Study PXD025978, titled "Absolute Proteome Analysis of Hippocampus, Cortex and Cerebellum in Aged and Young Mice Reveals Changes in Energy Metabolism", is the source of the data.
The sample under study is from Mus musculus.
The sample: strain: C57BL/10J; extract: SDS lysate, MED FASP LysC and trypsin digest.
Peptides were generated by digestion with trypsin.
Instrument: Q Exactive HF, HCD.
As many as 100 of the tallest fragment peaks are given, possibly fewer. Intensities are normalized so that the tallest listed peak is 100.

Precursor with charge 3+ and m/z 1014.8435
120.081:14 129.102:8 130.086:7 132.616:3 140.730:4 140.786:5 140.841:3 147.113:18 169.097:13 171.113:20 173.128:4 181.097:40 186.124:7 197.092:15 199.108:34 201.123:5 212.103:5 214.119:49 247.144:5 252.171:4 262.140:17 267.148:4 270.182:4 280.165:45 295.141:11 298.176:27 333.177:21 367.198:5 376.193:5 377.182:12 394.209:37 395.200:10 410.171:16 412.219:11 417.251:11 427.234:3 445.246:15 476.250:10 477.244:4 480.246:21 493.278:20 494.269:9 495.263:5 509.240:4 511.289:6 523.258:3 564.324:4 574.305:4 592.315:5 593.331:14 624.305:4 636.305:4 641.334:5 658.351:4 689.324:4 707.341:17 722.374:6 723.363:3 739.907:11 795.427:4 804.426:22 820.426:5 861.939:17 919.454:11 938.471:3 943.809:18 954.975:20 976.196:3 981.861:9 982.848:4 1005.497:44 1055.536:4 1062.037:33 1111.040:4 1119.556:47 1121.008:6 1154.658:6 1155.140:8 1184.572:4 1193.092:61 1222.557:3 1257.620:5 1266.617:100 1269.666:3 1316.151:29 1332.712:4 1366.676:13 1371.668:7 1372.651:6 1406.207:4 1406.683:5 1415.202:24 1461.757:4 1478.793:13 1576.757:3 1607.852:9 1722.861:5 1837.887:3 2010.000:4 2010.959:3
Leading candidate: VNPTVFFDITADDEPLGRVSFELFADK - 99%
Formula: C140H208N32O44
Bond coverage: 20 of 26
Source protein: Peptidyl-prolyl cis-trans isomerase A (Ppia, P17742)
Residues: 2-28
Measured neutral mass: 3041.509 Da
Assignments:
120.081 immonium F
129.102 y1-H2O
130.086 y1-NH3
147.113 y1
171.113 int LG
173.128 int TV-CO
181.097 int PT-H2O
186.124 a2
197.092 b2-NH3
199.108 int PT
201.123 int TV
212.103 int NP
214.119 b2
247.144 int VF
262.140 y2
280.165 int PTV-H2O
298.176 int PTV
333.177 y3
394.209 b4-H2O
410.171 int FFD
412.219 b4
445.246 int PTVF
480.246 y4
493.278 b5-H2O
495.263 int TVFF
509.240 int VFFD
511.289 b5
523.258 int FFDI
592.315 int PTVFF
593.331 y5
641.334 b6-NH3
658.351 b6
707.341 int PTVFFD
722.374 y6
739.907 y13++
795.427 y14-H2O++
804.426 y14++
861.939 y15++
919.454 y16++
938.471 y8-H2O
943.809 y25+++
954.975 y17++
1005.497 y18++
1055.536 y9
1062.037 y19++
1111.040 y20-NH3++
1119.556 y20++
1184.572 y21-NH3++
1193.092 y21++
1257.620 y22-H2O++
1266.617 y22++
1316.151 y23++
1366.676 y24++
1406.207 y25-H2O++
1406.683 y25-NH3++
1415.202 y25++
1478.793 y13
1607.852 y14
1722.861 y15
1837.887 y16
2010.000 y18